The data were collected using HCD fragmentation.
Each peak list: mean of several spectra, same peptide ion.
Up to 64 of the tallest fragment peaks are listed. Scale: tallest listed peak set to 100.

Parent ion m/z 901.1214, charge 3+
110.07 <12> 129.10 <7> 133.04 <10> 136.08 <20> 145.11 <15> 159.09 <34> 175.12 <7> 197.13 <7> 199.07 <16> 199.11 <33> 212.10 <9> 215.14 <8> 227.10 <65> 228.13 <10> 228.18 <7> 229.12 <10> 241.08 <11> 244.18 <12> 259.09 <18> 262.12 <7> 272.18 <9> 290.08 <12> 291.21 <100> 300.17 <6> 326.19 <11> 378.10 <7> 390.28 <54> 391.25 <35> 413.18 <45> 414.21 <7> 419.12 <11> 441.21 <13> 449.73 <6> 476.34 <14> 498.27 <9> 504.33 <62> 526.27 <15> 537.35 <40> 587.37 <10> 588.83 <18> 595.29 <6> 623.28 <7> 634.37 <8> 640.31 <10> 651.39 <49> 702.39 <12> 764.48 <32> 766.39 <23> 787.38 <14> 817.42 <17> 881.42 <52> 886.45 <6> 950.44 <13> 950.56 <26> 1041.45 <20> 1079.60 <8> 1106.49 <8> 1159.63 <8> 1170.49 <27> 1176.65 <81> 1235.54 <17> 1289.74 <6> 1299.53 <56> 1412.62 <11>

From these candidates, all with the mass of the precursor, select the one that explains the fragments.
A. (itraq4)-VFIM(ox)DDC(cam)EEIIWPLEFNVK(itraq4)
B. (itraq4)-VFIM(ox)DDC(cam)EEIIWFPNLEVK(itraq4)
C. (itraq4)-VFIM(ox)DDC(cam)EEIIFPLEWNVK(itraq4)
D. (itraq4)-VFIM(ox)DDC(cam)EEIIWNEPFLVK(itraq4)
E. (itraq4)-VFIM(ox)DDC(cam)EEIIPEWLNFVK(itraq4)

E
How many b and y ions match? 15 for A, 14 for B, 14 for C, 14 for D and 19 for E.

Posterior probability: 0.99
Fragment ions: y1 at 291.21; y2 at 390.28; y3 at 537.35; y4 at 651.39; y5 at 764.48; y6 at 950.56; y7 at 1079.60; y8 at 1176.65; y8 2+ at 588.83; y9 at 1289.74; b1 at 244.18; b2 at 391.25; b3 at 504.33; b5 at 766.39; b6 at 881.42; b7 at 1041.45; b8 at 1170.49; b9 at 1299.53; b10 at 1412.62; y4-NH3 at 634.37; y8-NH3 at 1159.63; b4-CH4SO at 587.37; b5-CH4SO at 702.39; b6-CH4SO at 817.42; b8-CH4SO at 1106.49; b9-CH4SO at 1235.54; a3 at 476.34; internal-PE-CO at 199.11; internal-PE at 227.10; internal-LN at 228.13; internal-EE-H2O at 241.08; internal-EE at 259.09; internal-NF at 262.12; internal-WL-CO at 272.18; internal-C(cam)E at 290.08; internal-WL at 300.17; internal-M(ox)DD at 378.10; internal-PEW at 413.18; internal-WLN at 414.21; internal-C(cam)EE at 419.12; internal-IPEW at 526.27; internal-PEWLN at 640.31; internal-PEWLNF at 787.38; imm C(cam) at 133.04; imm W at 159.09; tag ion at 145.11